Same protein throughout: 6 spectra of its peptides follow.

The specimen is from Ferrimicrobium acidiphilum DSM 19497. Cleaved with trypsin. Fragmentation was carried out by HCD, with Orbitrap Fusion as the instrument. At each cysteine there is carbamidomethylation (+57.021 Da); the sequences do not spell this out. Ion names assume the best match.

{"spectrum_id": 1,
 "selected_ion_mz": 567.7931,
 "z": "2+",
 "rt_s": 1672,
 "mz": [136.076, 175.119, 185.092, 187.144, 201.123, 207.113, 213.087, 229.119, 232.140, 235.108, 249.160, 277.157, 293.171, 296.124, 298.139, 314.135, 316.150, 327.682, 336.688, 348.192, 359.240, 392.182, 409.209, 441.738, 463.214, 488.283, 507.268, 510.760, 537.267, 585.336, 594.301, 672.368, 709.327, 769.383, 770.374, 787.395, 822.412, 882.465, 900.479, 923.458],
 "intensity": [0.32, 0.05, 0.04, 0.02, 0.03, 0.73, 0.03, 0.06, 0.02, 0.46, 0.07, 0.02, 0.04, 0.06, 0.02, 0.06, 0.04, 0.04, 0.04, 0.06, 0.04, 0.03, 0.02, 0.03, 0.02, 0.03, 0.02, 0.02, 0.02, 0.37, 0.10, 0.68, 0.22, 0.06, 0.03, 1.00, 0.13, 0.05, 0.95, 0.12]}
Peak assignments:
y1 +R: 175.119
y3 +AI: 359.240
y4 +Q[+0.9840]: 488.283
y5 +P: 585.336
y5 2+: 293.171
y6 +S: 672.368
y6 2+: 336.688
y7 +D: 787.395
y8 +L: 900.479
b2 +AY: 235.108
b3 +L: 348.192
b4 +D: 463.214
y6-H2O 2+: 327.682
y7-H2O: 769.383
y7-NH3: 770.374
y8-H2O: 882.465
y8-H2O 2+: 441.738
a2: 207.113
internal SP: 185.092
internal LD-CO: 201.123
internal LD: 229.119
internal YL-CO: 249.160
internal YL: 277.157
internal SPQ[+0.9840]-H2O: 296.124
internal PQ[+0.9840]A: 298.139
internal SPQ[+0.9840]: 314.135
internal LDS: 316.150
internal YLD: 392.182
Y immonium: 136.076
Match: AYLDSPQ[+0.9840]AIR [99%]

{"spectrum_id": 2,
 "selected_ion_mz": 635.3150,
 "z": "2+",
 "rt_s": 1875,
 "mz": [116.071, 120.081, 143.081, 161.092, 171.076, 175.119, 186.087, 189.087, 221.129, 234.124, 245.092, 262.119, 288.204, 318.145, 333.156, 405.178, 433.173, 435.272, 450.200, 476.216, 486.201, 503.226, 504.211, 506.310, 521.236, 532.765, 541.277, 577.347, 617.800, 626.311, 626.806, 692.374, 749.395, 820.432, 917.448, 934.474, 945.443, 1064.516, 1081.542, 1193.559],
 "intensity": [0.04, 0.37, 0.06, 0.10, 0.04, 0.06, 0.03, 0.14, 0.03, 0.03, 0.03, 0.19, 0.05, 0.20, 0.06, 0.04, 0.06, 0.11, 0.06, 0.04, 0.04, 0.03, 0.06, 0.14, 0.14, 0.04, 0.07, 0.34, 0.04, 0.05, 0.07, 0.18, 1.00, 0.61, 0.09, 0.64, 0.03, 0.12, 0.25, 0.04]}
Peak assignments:
y1 +R: 175.119
y2 +L: 288.204
y3 +F: 435.272
y4 +A: 506.310
y5 +A: 577.347
y6 +D: 692.374
y7 +G: 749.395
y8 +A: 820.432
y9 +N: 934.474
y10 +F: 1081.542
y10 2+: 541.277
b2 +ST: 189.087
b4 +FN: 450.200
b5 +A: 521.236
y9-NH3: 917.448
y10-NH3: 1064.516
y10-NH3 2+: 532.765
b2-H2O: 171.076
b3-H2O: 318.145
b4-NH3: 433.173
b5-H2O: 503.226
b5-NH3: 504.211
a2: 161.092
p-H2O 2+: 626.311
p-NH3 2+: 626.806
internal AA: 143.081
internal NA: 186.087
internal FN-CO: 234.124
internal FN: 262.119
internal FNA: 333.156
internal DAAF: 405.178
F immonium: 120.081
Match: STFNAGDAAFLR [99%]

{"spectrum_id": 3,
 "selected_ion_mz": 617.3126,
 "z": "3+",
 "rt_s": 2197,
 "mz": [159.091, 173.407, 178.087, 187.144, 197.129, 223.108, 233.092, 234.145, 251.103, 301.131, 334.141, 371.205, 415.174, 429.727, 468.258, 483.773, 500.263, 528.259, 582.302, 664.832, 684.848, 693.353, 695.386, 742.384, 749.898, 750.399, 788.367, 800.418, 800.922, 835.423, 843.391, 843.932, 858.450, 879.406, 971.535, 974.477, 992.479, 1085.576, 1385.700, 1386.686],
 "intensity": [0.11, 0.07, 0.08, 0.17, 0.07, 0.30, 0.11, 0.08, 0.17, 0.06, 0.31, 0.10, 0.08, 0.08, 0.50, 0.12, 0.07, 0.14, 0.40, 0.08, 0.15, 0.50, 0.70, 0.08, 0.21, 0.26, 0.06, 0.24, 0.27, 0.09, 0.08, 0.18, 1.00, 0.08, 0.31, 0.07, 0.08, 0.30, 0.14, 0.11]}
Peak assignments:
y2 +SK: 234.145
y3 +H: 371.205
y4 +P: 468.258
y5 +N: 582.302
y6 +I: 695.386
y7 +Y: 858.450
y7 2+: 429.727
y8 +L: 971.535
y9 +N: 1085.576
y12 +GGW: 1385.700
y12 2+: 693.353
y13 2+ +I: 749.898
y13 3+: 500.263
y14 2+ +T: 800.418
y15 2+ +S: 843.932
b2 +YS: 251.103
b8: 879.406
b9 +L: 992.479
y12-NH3 2+: 684.848
y15-NH3 2+: 835.423
b2-H2O: 233.092
b3-H2O: 334.141
b9-H2O: 974.477
a2: 223.108
internal WN: 301.131
internal GGWN: 415.174
W immonium: 159.091
y13 2+ 13C: 750.399
y14 2+ 13C: 800.922
Match: YSTIGGWNLYINPHSK [99%]

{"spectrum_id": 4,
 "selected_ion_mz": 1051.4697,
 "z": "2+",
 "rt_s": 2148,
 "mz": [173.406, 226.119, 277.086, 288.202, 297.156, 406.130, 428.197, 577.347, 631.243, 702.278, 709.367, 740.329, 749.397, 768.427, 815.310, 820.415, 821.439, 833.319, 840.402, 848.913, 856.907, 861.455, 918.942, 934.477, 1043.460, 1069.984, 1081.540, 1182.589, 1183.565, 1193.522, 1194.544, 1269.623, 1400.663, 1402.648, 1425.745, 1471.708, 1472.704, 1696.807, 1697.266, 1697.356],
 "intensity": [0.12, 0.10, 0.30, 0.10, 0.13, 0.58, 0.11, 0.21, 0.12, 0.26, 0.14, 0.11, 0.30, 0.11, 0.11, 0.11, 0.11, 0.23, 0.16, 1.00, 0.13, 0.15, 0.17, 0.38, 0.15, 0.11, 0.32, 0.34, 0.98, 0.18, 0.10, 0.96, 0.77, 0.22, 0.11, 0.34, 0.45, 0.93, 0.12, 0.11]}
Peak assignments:
y2 +LR: 288.202
y5 +AAF: 577.347
y7 +GD: 749.397
y9 +NA: 934.477
y10 +F: 1081.540
y11 +T: 1182.589
y12 +S: 1269.623
y13 +M: 1400.663
y14 +A: 1471.708
y16 +PQ: 1696.807
y16 2+: 848.913
b2 +M[+15.9949]E: 277.086
b3 +E: 406.130
b5 +PQ: 631.243
b6 +A: 702.278
b7 +M: 833.319
y16-NH3 2+: 840.402
b7-H2O: 815.310
internal PQ: 226.119
internal PQA: 297.156
internal PQAM: 428.197
y14 13C: 1472.704
Match: M[+15.9949]EEPQAMSTFNAGDAAFLR [99%]

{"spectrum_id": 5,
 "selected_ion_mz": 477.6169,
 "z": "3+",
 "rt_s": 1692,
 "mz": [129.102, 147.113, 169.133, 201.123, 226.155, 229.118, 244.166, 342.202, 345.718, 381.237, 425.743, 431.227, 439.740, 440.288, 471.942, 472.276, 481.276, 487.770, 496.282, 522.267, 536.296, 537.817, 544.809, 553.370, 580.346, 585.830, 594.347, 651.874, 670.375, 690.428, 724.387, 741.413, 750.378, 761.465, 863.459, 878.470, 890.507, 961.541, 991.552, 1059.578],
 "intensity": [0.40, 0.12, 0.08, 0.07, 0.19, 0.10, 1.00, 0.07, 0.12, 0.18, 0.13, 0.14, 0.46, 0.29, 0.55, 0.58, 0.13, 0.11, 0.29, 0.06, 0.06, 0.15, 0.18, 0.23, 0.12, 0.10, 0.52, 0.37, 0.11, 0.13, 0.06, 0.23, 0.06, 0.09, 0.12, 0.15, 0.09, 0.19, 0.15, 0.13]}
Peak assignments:
y1 +K: 147.113
y2 +P: 244.166
y4 +PV: 440.288
y5 +L: 553.370
y6 +H: 690.428
y6 2+: 345.718
y7 +A: 761.465
y7 2+: 381.237
y8 +Q[+0.9840]: 890.507
y9 +A: 961.541
y9 2+: 481.276
y10 2+ +L: 537.817
y12 2+ +DL: 651.874
b6: 670.375
b7 +A: 741.413
b8 +H: 878.470
b8 2+: 439.740
b9 +L: 991.552
b9 2+: 496.282
b10 2+ +P: 544.809
b11 2+ +V: 594.347
y1-H2O: 129.102
y2-H2O: 226.155
b7-NH3: 724.387
b8-NH3 2+: 431.227
b9-NH3 2+: 487.770
b10-NH3 2+: 536.296
b11-NH3 2+: 585.830
p-NH3 3+: 471.942
internal DL-CO: 201.123
internal DL: 229.118
internal DLL: 342.202
p-NH3 3+ 13C: 472.276
Match: KDLLAQ[+0.9840]AHLPVPK [99%]

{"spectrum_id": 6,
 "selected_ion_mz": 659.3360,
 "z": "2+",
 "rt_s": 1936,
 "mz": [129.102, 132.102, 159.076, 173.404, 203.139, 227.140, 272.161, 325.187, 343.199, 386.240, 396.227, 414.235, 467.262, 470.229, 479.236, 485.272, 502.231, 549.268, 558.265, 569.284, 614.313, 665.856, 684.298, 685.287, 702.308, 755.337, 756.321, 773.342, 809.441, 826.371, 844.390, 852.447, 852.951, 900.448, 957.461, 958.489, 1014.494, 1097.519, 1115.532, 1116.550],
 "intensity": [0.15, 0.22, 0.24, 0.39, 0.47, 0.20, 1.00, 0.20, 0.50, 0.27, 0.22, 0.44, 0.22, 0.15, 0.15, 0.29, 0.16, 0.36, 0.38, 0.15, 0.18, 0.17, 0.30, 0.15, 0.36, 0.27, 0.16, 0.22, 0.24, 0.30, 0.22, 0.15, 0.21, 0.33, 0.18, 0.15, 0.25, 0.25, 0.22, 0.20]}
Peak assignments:
y1 +L: 132.102
y2 +A: 203.139
b2 +SA: 159.076
b3 +L: 272.161
b4 +A: 343.199
b5 +A: 414.235
b6 +A: 485.272
b7 +E: 614.313
b10 +SQA: 900.448
b11 +N: 1014.494
b12 +T: 1115.532
y10-H2O: 957.461
b4-H2O: 325.187
b5-H2O: 396.227
b6-H2O: 467.262
b12-H2O: 1097.519
a5: 386.240
Match: SALAAAESQANTAL [99%]

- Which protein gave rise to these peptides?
  Putative ABC transporter-binding protein (FEAC_27220, A0A0D8FQH5).

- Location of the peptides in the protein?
  KDLLAQAHLPVPK (172-184), AYLDSPQAIR (239-248), MEEPQAMSTFNAGDAAFLR (269-287), STFNAGDAAFLR (276-287), YSTIGGWNLYINPHSK (324-339), SALAAAESQANTAL (428-441).

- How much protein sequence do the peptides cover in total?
  The covered part amounts to 72 of 445 residues (16%).